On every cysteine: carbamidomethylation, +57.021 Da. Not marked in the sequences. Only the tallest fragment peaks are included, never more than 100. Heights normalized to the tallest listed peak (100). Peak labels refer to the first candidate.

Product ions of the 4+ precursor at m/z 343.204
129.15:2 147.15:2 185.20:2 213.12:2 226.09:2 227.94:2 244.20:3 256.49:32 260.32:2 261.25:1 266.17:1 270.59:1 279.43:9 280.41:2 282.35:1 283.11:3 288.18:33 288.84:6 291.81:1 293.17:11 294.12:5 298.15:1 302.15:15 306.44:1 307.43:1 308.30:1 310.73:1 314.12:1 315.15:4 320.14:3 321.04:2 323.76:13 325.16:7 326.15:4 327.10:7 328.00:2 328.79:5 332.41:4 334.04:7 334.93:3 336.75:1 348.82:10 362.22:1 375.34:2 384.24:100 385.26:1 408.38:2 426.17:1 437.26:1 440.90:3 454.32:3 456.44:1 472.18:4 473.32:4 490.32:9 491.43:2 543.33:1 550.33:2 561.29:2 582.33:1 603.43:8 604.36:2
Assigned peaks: 384.24 y(8)^2 | 256.49 y(8)^3 | 302.15 b(5)^2 | 348.82 y(7)^2 | 490.32 b(4) | 603.43 b(5) | 473.32 b(4)-NH3 | 320.14 y(6)^2 | 454.32 y(4) | 440.90 y(9)^2 | 260.32 y(2) | 491.43 b(4) M+1 | 604.36 b(5) M+1
Candidate sequences:
* FKITIAGGQGHLK (prob. 90%)
Modified residues: none
Formula: C63H104N18O16
Matched intensity: 53%
Cleavages seen: 6 of 12
Neutral mass: 1368.787 Da

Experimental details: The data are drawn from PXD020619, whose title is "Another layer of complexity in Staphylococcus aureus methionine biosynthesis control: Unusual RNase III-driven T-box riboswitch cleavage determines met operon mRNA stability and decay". The sample was obtained from Staphylococcus aureus subsp. aureus str. Newman. Experimental condition: strain: Newman; material: cells; medium: chemically defined medium without methionine; treatment: methionine addition after methionine deprivation; dose: 10 mM methionine; time: 240 min after methionine addition; method: Orbitrap Elite, label-free. The proteins were cleaved with trypsin. Which fragmentation method? CID. Fragment tolerance: 0.5 m/z.